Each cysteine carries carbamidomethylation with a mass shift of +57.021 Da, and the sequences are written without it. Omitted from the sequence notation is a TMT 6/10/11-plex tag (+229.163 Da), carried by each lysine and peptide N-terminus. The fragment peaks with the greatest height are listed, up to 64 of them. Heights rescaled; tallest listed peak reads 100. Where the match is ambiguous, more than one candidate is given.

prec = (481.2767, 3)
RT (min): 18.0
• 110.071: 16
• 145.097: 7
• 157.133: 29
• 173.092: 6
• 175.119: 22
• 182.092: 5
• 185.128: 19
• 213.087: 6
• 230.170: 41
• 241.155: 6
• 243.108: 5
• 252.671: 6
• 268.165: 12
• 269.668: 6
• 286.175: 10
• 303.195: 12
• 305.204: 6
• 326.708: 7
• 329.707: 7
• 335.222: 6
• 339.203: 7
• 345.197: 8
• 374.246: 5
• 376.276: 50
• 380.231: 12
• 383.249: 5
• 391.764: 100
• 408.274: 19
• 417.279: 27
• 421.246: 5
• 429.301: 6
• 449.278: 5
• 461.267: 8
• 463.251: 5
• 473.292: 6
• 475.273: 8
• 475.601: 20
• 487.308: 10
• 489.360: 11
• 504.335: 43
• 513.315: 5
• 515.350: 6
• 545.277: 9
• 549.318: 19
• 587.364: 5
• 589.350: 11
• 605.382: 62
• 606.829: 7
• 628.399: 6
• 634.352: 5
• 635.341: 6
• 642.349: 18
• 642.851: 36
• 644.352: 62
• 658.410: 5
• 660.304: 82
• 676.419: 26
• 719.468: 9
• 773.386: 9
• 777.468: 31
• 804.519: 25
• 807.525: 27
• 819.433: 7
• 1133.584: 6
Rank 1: DAEDLHKR
Conf.: 98%
Precursor mass error: -0.6 ppm
Bond coverage: 5 of 7
Residues the ladder does not order: A2-E3, H6-K7
Peak assignments: 110.071 [Imm-H], 175.119 [y(1)], 230.170 [tag ion], 326.708 [y(3)-NH3^2+], 335.222 [y(3)^2+], 345.197 [b(1)], 383.249 [y(4)-NH3^2+], 391.764 [y(4)^2+], 449.278 [y(5)^2+], 475.273 [p-H2O^3+], 475.601 [p-NH3^3+], 515.350 [y(2)-NH3], 545.277 [b(3)], 549.318 [y(7)^2+], 634.352 [b(7)^2+], 660.304 [b(4)], 773.386 [b(5)]

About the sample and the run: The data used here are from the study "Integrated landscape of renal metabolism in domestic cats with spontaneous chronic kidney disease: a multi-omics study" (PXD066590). This one is from Felis catus. Sample details: material: kidney medulla. Proteolysis: trypsin. Spectrometer: Orbitrap Fusion Lumos.